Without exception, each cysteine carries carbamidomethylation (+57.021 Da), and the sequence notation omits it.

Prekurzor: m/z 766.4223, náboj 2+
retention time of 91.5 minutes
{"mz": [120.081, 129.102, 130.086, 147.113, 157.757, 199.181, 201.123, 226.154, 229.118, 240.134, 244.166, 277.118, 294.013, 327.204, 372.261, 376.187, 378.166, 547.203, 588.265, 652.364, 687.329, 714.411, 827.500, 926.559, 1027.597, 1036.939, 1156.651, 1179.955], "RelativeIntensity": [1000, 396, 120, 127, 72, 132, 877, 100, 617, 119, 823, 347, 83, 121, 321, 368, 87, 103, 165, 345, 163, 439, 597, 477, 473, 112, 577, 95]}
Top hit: DLFETVLNVEKPK [confident, 99%]
Formula: C70H114N16O22 | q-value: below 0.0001 | Source protein: Glucose-6-phosphate isomerase (pgi, P80860) | Organism: Bacillus subtilis
Annotation:
mz,ion
147.11,y1
244.17,y2
372.26,y3
714.41,y6
827.50,y7
926.56,y8
1027.60,y9
1156.65,y10
652.36,y11^2+
229.12,b2
376.19,b3
129.10,y1-H2O
130.09,y1-NH3
226.15,y2-H2O
588.27,b5-H2O
687.33,b6-H2O
201.12,a2
277.12,FE internal
327.20,VLN internal
378.17,FET internal
120.08,imm F

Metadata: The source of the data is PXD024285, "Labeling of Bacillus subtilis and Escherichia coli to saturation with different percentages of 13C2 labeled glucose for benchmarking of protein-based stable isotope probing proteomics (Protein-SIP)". The study's record names Escherichia coli and Bacillus subtilis subsp. subtilis 6051-HGW. Sample conditions: strain: ATCC 6051; material: cells; medium: Bacillus minimal medium with glucose; treatment: glucose-2-13C labeling; dose: 0% 13C2 glucose (natural abundance). Protein cleavage by trypsin. Instrument = Q Exactive Plus; fragmentation = HCD.